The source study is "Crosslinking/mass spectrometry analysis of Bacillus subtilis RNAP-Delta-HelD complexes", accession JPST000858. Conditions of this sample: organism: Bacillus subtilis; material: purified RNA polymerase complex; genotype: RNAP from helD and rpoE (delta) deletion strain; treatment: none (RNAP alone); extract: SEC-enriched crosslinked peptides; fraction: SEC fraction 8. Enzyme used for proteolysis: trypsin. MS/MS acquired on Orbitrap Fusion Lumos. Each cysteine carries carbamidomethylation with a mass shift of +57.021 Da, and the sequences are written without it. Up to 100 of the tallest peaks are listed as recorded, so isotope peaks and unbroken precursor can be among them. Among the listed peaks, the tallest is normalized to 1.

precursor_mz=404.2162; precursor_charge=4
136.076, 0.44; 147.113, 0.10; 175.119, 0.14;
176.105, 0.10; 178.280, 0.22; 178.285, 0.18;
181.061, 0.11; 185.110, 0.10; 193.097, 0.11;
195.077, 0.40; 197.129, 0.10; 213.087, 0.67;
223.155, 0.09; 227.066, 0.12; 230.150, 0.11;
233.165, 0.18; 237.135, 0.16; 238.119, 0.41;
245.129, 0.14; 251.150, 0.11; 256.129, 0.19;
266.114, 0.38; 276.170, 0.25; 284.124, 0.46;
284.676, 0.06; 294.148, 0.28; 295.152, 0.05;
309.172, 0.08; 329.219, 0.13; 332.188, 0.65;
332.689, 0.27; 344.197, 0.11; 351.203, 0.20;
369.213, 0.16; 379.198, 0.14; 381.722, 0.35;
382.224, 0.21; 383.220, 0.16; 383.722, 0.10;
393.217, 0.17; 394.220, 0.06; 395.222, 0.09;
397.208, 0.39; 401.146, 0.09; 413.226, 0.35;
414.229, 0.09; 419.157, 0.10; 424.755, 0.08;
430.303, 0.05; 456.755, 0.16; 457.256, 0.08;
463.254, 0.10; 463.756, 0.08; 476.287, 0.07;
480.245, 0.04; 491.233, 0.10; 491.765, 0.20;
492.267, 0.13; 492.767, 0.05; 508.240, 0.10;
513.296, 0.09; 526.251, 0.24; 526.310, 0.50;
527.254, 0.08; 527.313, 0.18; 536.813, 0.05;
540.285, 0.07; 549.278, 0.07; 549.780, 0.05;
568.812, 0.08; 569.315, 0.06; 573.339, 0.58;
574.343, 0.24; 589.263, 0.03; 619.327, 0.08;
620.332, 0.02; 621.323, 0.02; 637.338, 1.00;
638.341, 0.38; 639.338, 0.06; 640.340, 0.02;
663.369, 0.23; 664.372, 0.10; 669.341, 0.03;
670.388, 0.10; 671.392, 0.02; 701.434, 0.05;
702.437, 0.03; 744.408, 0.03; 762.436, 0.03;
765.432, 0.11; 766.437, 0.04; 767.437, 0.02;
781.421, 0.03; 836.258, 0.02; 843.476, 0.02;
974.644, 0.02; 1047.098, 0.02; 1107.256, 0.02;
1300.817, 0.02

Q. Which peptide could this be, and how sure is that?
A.
1. QM[Oxidation]ALELFKPFVM[Oxidation]K 0.99

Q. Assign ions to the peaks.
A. y1 +K = 147.113, y2 +M[Oxidation] = 294.148, y3 +V = 393.217, y4 +F = 540.285, y5 +P = 637.338, y6 +K = 765.432, y6²⁺ = 383.220, y7²⁺ +F = 456.755, y8²⁺ +L = 513.296, b5 = 589.263, y2-CH4SO = 230.150, y3-CH4SO = 329.219, y4-CH4SO = 476.287, y5-CH4SO = 573.339, y6-CH4SO = 701.434, y7-CH4SO²⁺ = 424.755, y9-H2O²⁺ = 568.812, y2+i = 295.152, y6²⁺+i = 383.722, y3+i = 394.220, y7²⁺+i = 457.256, y9-H2O²⁺+i = 569.315, y5-CH4SO+i = 574.343, y5+i = 638.341, y6-CH4SO+i = 702.437, y6+i = 766.437, y6+2i = 767.437

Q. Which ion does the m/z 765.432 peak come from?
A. Identity of m/z 765.432: y6 - the last 6 residues (KPFVMK), charge 1+.

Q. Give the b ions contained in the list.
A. b5.

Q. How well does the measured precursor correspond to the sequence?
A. The calculated m/z comes out at 404.2162, for an error of 0.0 ppm.

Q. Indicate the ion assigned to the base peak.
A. The m/z 637.338 peak is y5, meaning the last 5 residues (PFVMK), charge 1+.